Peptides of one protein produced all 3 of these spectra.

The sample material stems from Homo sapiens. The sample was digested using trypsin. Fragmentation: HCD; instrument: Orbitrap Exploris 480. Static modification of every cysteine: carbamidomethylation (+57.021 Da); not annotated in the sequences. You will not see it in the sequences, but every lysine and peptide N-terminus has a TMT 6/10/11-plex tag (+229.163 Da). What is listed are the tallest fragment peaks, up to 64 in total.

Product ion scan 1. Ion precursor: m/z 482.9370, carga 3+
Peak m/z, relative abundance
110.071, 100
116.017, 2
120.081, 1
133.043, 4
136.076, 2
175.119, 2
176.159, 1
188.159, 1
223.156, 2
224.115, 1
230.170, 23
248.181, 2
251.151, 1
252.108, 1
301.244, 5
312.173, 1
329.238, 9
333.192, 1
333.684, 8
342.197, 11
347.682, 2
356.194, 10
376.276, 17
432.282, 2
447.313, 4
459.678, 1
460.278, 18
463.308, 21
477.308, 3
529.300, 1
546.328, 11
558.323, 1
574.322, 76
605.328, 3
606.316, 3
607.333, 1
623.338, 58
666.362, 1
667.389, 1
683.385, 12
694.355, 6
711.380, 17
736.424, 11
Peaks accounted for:
H immonium	110.071
C(cam) immonium	133.043
int. HI-CO	223.156
int. NH-CO	224.115
whole tag	230.170
int. HI	251.151
int. NH	252.108
a1	301.244
y3(2+)	312.173
b1	329.238
b4-NH3(2+)	347.682
b4(2+)	356.194
y1	376.276
a2	432.282
b2	460.278
y2	463.308
a3	546.328
b3	574.322
y3-H2O	605.328
y3-NH3	606.316
y3	623.338
a4	683.385
b4-NH3	694.355
b4	711.380
y4	736.424
Putative peptide: VMNHICSK
Estimated probability: 99%
Other contenders: none found

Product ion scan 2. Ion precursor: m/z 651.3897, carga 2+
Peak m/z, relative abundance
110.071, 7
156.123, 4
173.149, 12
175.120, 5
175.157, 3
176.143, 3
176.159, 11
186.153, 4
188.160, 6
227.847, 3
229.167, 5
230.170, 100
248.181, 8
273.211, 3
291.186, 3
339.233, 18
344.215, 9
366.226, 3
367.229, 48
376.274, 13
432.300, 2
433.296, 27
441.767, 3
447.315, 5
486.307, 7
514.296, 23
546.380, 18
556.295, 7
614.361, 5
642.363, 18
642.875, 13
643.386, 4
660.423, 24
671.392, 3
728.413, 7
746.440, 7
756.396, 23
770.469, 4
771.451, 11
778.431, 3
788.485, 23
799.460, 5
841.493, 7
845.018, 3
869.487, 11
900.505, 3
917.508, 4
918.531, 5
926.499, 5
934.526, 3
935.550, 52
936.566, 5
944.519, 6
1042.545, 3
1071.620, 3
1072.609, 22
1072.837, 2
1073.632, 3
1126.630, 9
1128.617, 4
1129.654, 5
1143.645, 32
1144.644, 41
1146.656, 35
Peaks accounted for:
H immonium	110.071
whole tag	230.170
a1	339.233
b1	367.229
y1	376.274
y2	433.296
a2	486.307
b2	514.296
y3	546.380
a3	614.361
prec-NH3(2+)	642.875
y4	660.423
b4	756.396
y5-NH3	771.451
y5	788.485
b5	869.487
y6-NH3	918.531
b6	926.499
y6	935.550
Putative peptide: HFQNLGK
Estimated probability: 99%
Other contenders: none found

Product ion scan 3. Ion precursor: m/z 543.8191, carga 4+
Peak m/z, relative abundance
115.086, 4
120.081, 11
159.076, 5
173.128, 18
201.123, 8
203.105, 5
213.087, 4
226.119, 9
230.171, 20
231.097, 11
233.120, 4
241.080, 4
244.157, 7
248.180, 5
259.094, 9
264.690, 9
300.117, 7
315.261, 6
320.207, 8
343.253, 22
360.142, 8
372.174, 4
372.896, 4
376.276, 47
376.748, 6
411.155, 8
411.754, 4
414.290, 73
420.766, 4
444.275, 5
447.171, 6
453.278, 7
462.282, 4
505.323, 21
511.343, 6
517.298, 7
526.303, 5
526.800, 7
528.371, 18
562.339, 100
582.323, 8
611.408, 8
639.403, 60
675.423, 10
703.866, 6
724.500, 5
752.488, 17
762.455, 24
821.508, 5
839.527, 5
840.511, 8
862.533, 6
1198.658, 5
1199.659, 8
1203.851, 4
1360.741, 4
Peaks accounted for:
int. LS-CO	173.128
int. LS	201.123
int. TE-H2O	213.087
int. PQ	226.119
whole tag	230.171
int. TE	231.097
int. EE-H2O	241.080
y2-H2O(2+)	244.157
int. EE	259.094
a1	315.261
b1	343.253
int. TEE	360.142
int. EEL	372.174
y1	376.276
b2	414.290
int. STEE	447.171
y2	505.323
b3	511.343
y3	562.339
a4	611.408
b4	639.403
y4	675.423
b5	752.488
y5	762.455
b6-H2O	821.508
b6	839.527
b9	1198.658
Putative peptide: IAPQLSTEELVSLGEK
Estimated probability: 99%
Other contenders: none found

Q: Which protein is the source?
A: Afamin (AFM, P43652).

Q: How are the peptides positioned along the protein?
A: VMNHICSK (284-291), HFQNLGK (418-424), IAPQLSTEELVSLGEK (438-453).

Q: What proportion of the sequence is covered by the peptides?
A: 5% of the sequence (31 out of 599 residues).